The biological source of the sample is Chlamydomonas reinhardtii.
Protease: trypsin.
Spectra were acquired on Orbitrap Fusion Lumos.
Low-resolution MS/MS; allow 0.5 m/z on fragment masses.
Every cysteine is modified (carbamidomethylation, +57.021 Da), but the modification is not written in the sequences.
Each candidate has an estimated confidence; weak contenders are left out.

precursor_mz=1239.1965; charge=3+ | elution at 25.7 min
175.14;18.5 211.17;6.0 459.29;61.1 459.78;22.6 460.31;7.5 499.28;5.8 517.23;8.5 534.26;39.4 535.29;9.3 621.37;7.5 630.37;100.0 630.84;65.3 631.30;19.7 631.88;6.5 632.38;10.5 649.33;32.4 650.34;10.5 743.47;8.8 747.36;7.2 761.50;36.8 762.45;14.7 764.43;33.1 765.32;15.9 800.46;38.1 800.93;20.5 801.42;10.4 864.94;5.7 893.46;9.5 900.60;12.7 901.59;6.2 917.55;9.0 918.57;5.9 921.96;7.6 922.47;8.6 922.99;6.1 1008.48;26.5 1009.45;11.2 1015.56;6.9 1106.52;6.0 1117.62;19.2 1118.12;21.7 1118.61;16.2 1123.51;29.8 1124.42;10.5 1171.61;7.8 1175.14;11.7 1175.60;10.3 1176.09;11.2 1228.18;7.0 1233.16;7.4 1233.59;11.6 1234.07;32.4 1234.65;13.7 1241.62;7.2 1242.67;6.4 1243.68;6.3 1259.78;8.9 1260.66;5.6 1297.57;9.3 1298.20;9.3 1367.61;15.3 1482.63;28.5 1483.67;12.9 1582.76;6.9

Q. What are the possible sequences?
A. RVYDDDEDDEDDVYENEGPADAGVDRPTSSLTR
Probability correct: 0.99

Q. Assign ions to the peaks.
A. 175.14 y1 | 459.29 y8++ or y4-NH3 | 517.23 b4-NH3 or y9++ | 534.26 b4 or y16+++ | 630.37 y12++ | 649.33 b5 | 650.34 b5 iso1 | 743.47 y7-H2O | 747.36 b6-NH3 | 761.50 y7 | 762.45 y7 iso1 | 764.43 b6 | 765.32 b6 iso1 | 800.46 y16++ | 864.94 y17++ | 893.46 b7 | 900.60 y8-NH3 | 901.59 y8-NH3 iso1 | 917.55 y8 | 918.57 y8 iso1 | 921.96 y18++ | 1008.48 b8 | 1009.45 b8 iso1 | 1015.56 y9-NH3 | 1106.52 b9-NH3 | 1117.62 y21++ | 1123.51 b9 | 1124.42 b9 iso1 | 1175.14 y22++ | 1233.59 precursor-H2O+++ | 1259.78 y12 | 1260.66 y12 iso1 | 1297.57 y24++ | 1367.61 b11 | 1482.63 b12 | 1483.67 b12 iso1

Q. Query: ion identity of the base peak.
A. m/z 630.37: y12++, the last 12 residues (AGVDRPTSSLTR), charge 2+.

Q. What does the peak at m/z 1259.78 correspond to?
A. The annotation at m/z 1259.78 is y12, which stands for the last 12 residues (AGVDRPTSSLTR), charge 1+.